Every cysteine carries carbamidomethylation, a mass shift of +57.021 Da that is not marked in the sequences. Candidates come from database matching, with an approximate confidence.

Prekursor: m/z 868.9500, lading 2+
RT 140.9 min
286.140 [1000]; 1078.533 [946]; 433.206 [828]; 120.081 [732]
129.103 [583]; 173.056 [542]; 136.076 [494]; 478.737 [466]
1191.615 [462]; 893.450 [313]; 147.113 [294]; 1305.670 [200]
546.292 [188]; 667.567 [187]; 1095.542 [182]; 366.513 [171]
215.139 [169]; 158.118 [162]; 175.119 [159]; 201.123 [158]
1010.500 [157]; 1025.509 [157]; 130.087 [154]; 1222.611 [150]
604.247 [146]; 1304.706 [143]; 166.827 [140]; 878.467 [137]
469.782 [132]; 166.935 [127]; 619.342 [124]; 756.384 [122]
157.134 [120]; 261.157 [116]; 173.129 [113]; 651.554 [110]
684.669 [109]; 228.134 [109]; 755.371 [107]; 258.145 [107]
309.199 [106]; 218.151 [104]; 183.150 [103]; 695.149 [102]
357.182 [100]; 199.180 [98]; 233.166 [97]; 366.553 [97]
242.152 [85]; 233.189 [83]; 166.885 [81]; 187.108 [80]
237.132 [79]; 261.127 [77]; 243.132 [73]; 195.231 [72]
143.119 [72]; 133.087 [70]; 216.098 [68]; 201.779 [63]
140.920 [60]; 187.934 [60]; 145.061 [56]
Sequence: (carb)-ELFLLGQHYVFEAK
Reliability: fairly high
Other contenders: -
PTMs: carbamylation on the N-terminus
Chemical formula: C83H121N19O22
Monoisotopic mass: 1735.8934 Da
Share of listed intensity explained: 56%
Bonds covered: 8 of 13
Neutral mass: 1735.885 Da
Order taken from the database: G6-Q7, H8-E12
Explained peaks: 147.11 (y1), 218.15 (y2), 893.45 (y7), 1078.53 (y9), 1191.62 (y10), 1304.71 (y11), 173.06 (b1), 286.14 (b2), 433.21 (b3), 546.29 (b4), 129.10 (y1-H2O), 130.09 (y1-NH3), 201.12 (y2-NH3), 145.06 (a1), 258.15 (a2), 120.08 (immonium F), 136.08 (immonium Y)

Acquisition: Organism of origin: Homo sapiens. The sample: run type: fraction series; strain: HEK293; material: cells; dose: 25 µg peptide; fraction: 02. Proteins were digested with trypsin. Fragmentation method: HCD.